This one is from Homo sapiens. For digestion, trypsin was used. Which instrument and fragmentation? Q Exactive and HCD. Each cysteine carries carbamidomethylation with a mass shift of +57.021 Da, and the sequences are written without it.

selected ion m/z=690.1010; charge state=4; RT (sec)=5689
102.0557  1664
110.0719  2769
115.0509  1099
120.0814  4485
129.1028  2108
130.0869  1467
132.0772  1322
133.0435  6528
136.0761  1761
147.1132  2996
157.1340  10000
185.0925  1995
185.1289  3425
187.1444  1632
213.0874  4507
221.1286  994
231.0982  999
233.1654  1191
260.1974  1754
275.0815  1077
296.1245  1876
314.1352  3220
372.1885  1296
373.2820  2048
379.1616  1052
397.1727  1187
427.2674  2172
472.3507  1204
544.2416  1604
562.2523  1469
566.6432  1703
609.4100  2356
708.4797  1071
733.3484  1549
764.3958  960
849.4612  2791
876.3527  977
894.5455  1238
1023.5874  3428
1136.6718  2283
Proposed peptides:
  ALK(gg)ETEGGCPDTTFIEDAVHVLLK, 99%
PTMs: a diglycine remnant of ubiquitin on K3; Elemental formula: C120H193N31O41S; Calculated monoisotopic mass: 2756.3691 Da; Share of listed intensity explained: 86%; Bond coverage: 12 of 23; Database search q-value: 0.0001; Source protein: Ankyrin repeat and IBR domain-containing protein 1 (ANKIB1, Q9P2G1); Location: 632-655; Taxon: Homo sapiens; Observed mass: 2756.375 Da; Residues the ladder does not order: A1-L2, E4-C9, P10-F14, D17-A18
Ion assignments: y1 = 147.11, y2 = 260.20, y3 = 373.28, y3++ = 187.14, y4 = 472.35, y5 = 609.41, y6 = 708.48, y8 = 894.55, y9 = 1023.59, y10 = 1136.67, y15++ = 849.46, y15+++ = 566.64, b2 = 185.13, b3 = 427.27, y1-H2O = 129.10, y1-NH3 = 130.09, a2 = 157.13, int GG = 115.05, int PD-CO = 185.09, int PD = 213.09, int ET = 231.10, int GGC = 275.08, int PDT-H2O = 296.12, int PDT = 314.14, int K(gg)E = 372.19, int PDTTF = 562.25, imm(E) = 102.06, imm(H) = 110.07, imm(F) = 120.08, imm(C(cam)) = 133.04